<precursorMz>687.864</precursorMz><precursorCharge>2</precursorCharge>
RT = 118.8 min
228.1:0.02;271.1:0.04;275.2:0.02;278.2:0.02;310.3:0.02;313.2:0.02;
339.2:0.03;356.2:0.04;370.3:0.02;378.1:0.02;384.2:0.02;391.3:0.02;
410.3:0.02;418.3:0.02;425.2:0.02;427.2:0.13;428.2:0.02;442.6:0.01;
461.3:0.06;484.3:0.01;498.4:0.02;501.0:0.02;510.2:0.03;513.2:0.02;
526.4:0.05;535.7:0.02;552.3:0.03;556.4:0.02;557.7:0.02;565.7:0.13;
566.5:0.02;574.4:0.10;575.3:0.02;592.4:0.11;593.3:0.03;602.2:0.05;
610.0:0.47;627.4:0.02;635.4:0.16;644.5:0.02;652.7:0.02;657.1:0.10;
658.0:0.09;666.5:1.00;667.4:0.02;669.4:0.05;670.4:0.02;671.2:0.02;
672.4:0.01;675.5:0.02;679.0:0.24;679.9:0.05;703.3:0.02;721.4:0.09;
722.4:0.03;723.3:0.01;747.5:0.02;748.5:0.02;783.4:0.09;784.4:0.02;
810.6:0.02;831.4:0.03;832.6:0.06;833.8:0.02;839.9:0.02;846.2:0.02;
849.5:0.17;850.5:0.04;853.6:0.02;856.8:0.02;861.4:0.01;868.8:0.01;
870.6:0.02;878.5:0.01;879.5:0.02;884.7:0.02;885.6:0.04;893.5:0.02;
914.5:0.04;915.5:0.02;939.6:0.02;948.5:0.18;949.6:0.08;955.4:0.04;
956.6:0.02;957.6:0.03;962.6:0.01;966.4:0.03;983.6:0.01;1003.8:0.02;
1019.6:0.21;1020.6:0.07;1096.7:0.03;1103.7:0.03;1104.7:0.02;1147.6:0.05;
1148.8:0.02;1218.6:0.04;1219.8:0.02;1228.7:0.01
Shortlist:
- [Carbamyl]-IAQAVQEMWKK (0.45)
- [Carbamyl]-LAQAVQEMWKK (0.45)
Ion assignments for the first candidate:
228.1 b2
275.2 y2
339.2 b3-NH3
356.2 b3
410.3 b4-NH3
425.2 y6^2
427.2 b4
428.2 b4+i
461.3 y3
526.4 b5
574.4 y4-H2O or y9^2
592.4 y4
593.3 y4+i
610.0 y10^2
679.0 p-H2O^2
703.3 y5-H2O
721.4 y5
722.4 y5+i
783.4 b7
784.4 b7+i
831.4 y6-H2O
849.5 y6
850.5 y6+i
914.5 b8
915.5 b8+i
948.5 y7
949.6 y7+i
1019.6 y8
1020.6 y8+i
1147.6 y9
1148.8 y9+i
1218.6 y10
1219.8 y10+i

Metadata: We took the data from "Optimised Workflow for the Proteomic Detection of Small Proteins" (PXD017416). The sample was prepared from Bacillus subtilis subsp. subtilis str. 168. Sample details: strain: 168 trp+; material: cells; extract: Lys-C digest; method: LTQ Orbitrap Elite, CID. The peptide ions were fragmented by CID. Fragments were measured at unit resolution, so match them within 0.5 m/z.